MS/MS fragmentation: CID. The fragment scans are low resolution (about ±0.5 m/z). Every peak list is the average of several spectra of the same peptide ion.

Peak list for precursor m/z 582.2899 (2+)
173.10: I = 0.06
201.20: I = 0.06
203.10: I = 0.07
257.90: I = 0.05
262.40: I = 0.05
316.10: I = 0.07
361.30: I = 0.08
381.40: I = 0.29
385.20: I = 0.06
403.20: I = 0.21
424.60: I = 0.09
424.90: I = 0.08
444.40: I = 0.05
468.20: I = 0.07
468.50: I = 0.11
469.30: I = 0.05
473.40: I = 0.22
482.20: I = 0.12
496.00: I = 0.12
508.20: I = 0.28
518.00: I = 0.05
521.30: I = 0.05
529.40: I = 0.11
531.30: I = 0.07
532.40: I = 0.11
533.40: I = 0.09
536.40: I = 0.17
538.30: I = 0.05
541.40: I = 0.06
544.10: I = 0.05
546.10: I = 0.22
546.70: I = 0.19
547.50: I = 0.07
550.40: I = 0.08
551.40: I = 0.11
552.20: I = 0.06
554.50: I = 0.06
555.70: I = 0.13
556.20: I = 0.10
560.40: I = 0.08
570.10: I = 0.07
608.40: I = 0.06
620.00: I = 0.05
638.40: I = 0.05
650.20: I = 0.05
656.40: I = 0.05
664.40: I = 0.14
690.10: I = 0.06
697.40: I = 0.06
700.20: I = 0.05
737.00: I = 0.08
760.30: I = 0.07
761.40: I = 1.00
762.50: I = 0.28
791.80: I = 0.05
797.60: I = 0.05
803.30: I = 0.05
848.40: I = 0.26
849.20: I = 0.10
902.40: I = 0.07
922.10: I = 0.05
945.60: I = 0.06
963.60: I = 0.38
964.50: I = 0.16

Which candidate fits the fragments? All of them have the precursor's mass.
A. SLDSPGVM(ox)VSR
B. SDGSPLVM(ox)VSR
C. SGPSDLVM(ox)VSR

Option A: SLDSPGVM(ox)VSR. Match counts for b and y ions: 17 for A, 9 for B and 9 for C.

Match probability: 99%
Identified fragments: 173.10 is a2+, 201.20 is b2+, 316.10 is b3+, 361.30 is y3+, 381.40 is y7++, 385.20 is b4-H2O+, 403.20 is b4+, 473.40 is y9-H2O++, 482.20 is b5-H2O+ or y9++, 508.20 is y4+, 638.40 is b7-H2O+, 656.40 is b7+, 664.40 is y6+, 761.40 is y7+, 762.50 is y7+ 13C, 803.30 is b8+, 848.40 is y8+, 902.40 is b9+, 963.60 is y9+, 964.50 is y9+ 13C